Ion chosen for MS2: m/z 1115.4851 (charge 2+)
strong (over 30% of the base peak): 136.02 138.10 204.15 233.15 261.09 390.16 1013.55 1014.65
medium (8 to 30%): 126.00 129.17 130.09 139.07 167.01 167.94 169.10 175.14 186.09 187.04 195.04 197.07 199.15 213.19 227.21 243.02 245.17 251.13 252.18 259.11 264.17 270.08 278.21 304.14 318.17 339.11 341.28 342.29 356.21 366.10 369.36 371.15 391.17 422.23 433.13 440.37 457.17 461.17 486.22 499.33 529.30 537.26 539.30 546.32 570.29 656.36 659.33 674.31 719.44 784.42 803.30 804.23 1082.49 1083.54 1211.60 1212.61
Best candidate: SAPYEFPEES[Phospho]PIEQLEER
ID confidence: likely
Not ruled out: S[Phospho]APYEFPEESPIEQLEER (long shot)
Positional isomers that this scan does not fully resolve.
Peak labels for the leading candidate:
  136.02 immonium Y
  175.14 y1
  304.14 y2
  433.13 y3
  546.32 y4
  656.36 y5-H2O
  674.31 y5
  803.30 y6
  1013.55 y8
  1014.65 y8 M+1
  1082.49 y9-H3PO4
  1083.54 y9-H3PO4 M+1
  1211.60 y10-H3PO4
  1212.61 y10-H3PO4 M+1

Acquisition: The origin of the sample is Mus musculus. Instrument: Orbitrap Fusion Lumos. MS2 resolution: low (0.5 m/z tolerance).